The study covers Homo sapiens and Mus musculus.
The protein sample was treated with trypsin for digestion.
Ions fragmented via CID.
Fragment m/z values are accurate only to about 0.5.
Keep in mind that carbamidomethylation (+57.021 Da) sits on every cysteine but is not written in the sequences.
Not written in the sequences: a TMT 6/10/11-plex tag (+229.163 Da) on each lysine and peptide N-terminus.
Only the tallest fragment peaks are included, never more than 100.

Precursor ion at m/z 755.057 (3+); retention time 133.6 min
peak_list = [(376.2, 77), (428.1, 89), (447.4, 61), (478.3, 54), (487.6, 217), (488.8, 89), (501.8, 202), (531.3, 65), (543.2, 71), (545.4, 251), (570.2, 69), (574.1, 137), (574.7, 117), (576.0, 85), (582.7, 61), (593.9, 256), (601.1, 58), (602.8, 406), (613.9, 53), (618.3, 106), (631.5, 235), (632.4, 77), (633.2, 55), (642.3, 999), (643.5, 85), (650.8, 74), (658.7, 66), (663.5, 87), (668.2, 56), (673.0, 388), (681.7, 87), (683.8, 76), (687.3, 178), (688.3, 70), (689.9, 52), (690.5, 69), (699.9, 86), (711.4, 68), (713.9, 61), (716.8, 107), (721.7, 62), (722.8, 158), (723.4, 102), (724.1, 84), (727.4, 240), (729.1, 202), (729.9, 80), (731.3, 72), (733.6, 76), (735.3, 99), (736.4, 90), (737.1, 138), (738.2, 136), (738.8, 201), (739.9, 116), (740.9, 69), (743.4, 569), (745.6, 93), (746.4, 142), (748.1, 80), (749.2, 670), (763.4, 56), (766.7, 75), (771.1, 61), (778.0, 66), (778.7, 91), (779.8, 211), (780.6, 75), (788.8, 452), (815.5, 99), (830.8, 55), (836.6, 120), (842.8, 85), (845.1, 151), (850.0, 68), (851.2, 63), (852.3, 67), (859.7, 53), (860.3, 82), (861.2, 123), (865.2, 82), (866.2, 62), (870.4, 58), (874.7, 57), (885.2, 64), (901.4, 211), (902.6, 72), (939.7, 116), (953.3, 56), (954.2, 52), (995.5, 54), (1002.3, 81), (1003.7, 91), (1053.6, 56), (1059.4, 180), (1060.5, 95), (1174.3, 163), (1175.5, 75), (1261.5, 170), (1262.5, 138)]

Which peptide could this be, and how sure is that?
QFICSHSDGTLTIWNVR (confident)

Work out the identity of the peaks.
501.8 = y8++ or b6++ | 545.4 = b7++ | 574.1 = y4 | 602.8 = b8++ | 618.3 = b3 | 631.5 = y11++ or b9++ | 673.0 = b10-H2O++ | 681.7 = b10++ | 687.3 = y5 | 688.3 = y5 isotope | 699.9 = y12++ | 743.4 = y13++ | 749.2 = parent-H2O+++ | 788.8 = b12++ | 865.2 = b5 | 901.4 = y7 | 902.6 = y7 isotope | 995.5 = b15++ | 1002.3 = b6 or y8 | 1059.4 = y9 | 1060.5 = y9 isotope | 1174.3 = y10 | 1175.5 = y10 isotope | 1261.5 = y11 or b9

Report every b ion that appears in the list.
b3, b5, b7, b8, b10, b12 and b15.

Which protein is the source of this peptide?
Syntaxin-binding protein 5 (STXBP5, Q5T5C0, Homo sapiens), residues 251 to 267 (not unique: other genes encoding it, 1).

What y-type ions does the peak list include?
y4, y5, y7, y9, y10, y12 and y13.

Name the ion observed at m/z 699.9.
m/z 699.9 is labelled y12++, which refers to the last 12 residues (HSDGTLTIWNVR), charge 2+.